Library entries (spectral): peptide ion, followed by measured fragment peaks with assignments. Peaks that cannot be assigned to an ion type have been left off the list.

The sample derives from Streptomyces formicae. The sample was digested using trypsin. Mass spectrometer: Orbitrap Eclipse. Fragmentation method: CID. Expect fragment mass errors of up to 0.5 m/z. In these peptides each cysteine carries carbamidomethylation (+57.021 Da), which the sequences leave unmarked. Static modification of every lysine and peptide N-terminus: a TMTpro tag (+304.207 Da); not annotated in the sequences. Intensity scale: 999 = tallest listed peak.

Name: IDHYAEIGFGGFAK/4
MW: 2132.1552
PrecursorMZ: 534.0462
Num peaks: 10
261.7 190 y2^2
451.3 999 y1
452.3 119 y1 iso1
516.3 113 b2-NH3
522.4 659 y2
573.9 31 b7^2
675.8 103 b9^2
704.3 110 b10^2
732.4 118 y11^2
806.4 573 b12^2
Posterior probability: 99%

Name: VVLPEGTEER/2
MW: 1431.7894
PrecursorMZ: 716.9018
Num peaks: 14
304.2 223 y2
376.3 154 a1
404.3 596 b1
503.4 441 b2
591.3 580 y5
616.4 769 b3
707.9 316 precursor-H2O^2
817.4 541 y7
842.5 453 b5
930.5 391 y8
1029.5 999 y9
1030.5 176 y9 iso1
1129.6 472 b8
1258.6 270 b9
Posterior probability: 99%